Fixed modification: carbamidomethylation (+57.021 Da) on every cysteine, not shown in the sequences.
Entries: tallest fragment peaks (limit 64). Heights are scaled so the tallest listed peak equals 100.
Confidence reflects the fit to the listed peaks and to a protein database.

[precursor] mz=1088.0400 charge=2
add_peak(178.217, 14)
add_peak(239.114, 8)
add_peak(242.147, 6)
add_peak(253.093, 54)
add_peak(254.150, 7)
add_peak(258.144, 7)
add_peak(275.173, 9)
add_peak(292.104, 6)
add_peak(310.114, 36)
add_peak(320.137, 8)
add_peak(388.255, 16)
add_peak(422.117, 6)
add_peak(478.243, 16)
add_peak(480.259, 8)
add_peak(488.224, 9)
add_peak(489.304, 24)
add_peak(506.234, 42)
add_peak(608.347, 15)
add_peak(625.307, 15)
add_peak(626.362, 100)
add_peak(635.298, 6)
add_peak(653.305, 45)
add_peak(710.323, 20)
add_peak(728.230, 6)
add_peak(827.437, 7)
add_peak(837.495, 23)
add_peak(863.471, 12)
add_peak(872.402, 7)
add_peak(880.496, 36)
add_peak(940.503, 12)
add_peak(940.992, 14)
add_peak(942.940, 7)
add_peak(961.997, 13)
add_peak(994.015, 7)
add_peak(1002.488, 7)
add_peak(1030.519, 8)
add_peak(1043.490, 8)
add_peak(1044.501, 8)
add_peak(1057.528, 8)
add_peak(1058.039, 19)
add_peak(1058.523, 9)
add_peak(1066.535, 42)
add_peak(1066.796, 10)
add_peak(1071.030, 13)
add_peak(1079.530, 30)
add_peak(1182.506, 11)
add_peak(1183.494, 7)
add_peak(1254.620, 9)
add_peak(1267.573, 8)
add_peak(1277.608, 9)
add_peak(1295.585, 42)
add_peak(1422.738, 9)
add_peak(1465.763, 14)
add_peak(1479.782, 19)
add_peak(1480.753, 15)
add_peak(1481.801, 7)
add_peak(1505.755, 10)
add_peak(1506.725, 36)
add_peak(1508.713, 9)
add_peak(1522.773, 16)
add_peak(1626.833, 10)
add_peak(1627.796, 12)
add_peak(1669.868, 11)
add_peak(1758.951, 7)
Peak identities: y(2) = 275.173 | y(3) = 388.255 | y(4) = 489.304 | y(5) = 626.362 | y(7) = 880.496 | y(12) = 1465.763 | y(13) = 1522.773 | y(14) = 1669.868 | y(17)++ = 961.997 | y(18)++ = 1030.519 | b(2) = 253.093 | b(3) = 310.114 | b(5) = 506.234 | b(6) = 653.305 | b(7) = 710.323 | b(11) = 1182.506 | b(12) = 1295.585 | y(2)-NH3 = 258.144 | y(5)-H2O = 608.347 | y(7)-NH3 = 863.471 | y(13)-NH3 = 1505.755 | b(3)-H2O = 292.104 | b(5)-H2O = 488.224 | b(6)-H2O = 635.298 | a(5) = 478.243 | a(6) = 625.307 | p-NH3++ = 1079.530 | int HT = 239.114 | int GPV = 254.150 | int HTLQ = 480.259
Possible identities:
  DHGPVFGPCSQLPR[Deamidated]HTLQK: probable, 90%
Error: -1.7 ppm
Source protein: Retinaldehyde-binding protein 1 (RLBP1, P12271)
Residues: 29-47
Order not fixed by the main ion series: P4-V5, P8-Q11, P13-R14, Q18-K19

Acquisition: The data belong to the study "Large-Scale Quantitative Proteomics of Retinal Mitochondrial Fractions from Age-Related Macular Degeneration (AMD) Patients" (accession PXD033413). The sample was prepared from Homo sapiens. Experimental condition: material: retinal pigment epithelium, organelle-enriched fraction; clinical group: early AMD (Minnesota Grading System stage 2). Proteolytic enzyme: trypsin. Mass spectrometer: Orbitrap Fusion Lumos.